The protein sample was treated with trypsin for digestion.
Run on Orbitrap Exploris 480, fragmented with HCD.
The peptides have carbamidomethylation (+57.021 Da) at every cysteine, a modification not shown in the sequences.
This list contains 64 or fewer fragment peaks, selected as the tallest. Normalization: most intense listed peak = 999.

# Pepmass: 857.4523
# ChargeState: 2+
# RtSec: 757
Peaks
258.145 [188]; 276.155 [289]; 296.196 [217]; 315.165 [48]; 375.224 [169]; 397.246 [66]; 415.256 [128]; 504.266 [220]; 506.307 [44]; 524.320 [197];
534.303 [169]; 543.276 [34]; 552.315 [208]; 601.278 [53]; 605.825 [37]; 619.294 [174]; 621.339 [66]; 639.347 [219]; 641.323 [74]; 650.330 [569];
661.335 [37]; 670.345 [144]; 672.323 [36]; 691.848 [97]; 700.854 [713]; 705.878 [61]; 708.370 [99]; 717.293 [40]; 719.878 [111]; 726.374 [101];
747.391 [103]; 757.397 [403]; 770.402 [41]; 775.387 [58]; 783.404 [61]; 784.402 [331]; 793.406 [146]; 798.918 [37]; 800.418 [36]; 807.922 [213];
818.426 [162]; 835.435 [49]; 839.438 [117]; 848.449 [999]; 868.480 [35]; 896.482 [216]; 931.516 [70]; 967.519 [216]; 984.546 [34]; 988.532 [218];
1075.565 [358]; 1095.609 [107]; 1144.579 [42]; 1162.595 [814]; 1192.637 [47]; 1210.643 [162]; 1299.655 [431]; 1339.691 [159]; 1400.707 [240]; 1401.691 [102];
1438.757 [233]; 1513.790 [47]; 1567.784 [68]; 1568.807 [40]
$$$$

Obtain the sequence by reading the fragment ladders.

Precursor at m/z 857.4523 and 2+, hence neutral mass 1712.890 Da.

y-ion ladder, read starting at the C-terminus, from H2O plus a proton (19.018):
y2 276.155: +257.137 = a gap consistent with E + K, or R + T
y3 375.224: +99.069 = V
y4 504.266: +129.042 = E
y5 619.294: +115.028 = D
y6 747.391: +128.097 = K
y7 818.426: +71.035 = A
y8 931.516: +113.090 = L/I
y9 988.532: +57.016 = G
y10 1075.565: +87.033 = S
y11 1162.595: +87.030 = S
y12 1299.655: +137.060 = H
y13 1400.707: +101.052 = T
y14 1513.790: +113.083 = L/I
The last y ion falls 200.11 short of MH+, which corresponds to a gap consistent with L/I + S, or T + V

Starting from a proton (1.007), the b series reads from the N-terminus:
b 415.256: +414.249 = an unresolved gap
b 552.315: +137.059 = H
b 639.347: +87.032 = S
b 726.374: +87.027 = S
b 783.404: +57.030 = G
b 896.482: +113.078 = L/I
b 967.519: +71.037 = A
b 1095.609: +128.090 = K
b 1210.643: +115.034 = D
b 1339.691: +129.048 = E
b 1438.757: +99.066 = V
b 1567.784: +129.027 = E
Difference between MH+ less water and the last b ion: 128.10 = K

These singly charged ions give only part of the sequence: <200.11>LTHSSGLAKDEVEK. Any L could be I.

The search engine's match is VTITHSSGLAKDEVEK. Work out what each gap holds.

- VT: calculated 200.116, observed 200.11
Whole peptide: calculated 1712.894 Da, measured 1712.890.

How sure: 99%
Peak annotations: {"258.145": "y(2)-H2O", "276.155": "y(2)", "296.196": "b(3)-H2O", "315.165": "int AKD", "375.224": "y(3)", "397.246": "b(4)-H2O", "415.256": "b(4)", "504.266": "y(4)", "524.320": "a(5)", "534.303": "b(5)-H2O", "552.315": "b(5)", "601.278": "y(5)-H2O", "605.825": "b(12)^2", "619.294": "y(5)", "621.339": "b(6)-H2O", "639.347": "b(6)", "641.323": "y(12)-H2O^2", "650.330": "y(12)^2", "661.335": "b(13)-H2O^2", "670.345": "b(13)^2", "691.848": "y(13)-H2O^2", "700.854": "y(13)^2", "708.370": "b(7)-H2O", "719.878": "b(14)^2", "726.374": "b(7)", "747.391": "y(6)", "757.397": "y(14)^2", "783.404": "b(8)", "784.402": "b(15)^2", "798.918": "y(15)-H2O^2", "800.418": "y(7)-H2O", "807.922": "y(15)^2", "818.426": "y(7)", "848.449": "precursor-H2O^2", "896.482": "b(9)", "931.516": "y(8)", "967.519": "b(10)", "988.532": "y(9)", "1075.565": "y(10)", "1095.609": "b(11)", "1144.579": "y(11)-H2O", "1162.595": "y(11)", "1192.637": "b(12)-H2O", "1210.643": "b(12)", "1299.655": "y(12)", "1339.691": "b(13)", "1400.707": "y(13)", "1438.757": "b(14)", "1513.790": "y(14)", "1567.784": "b(15)"}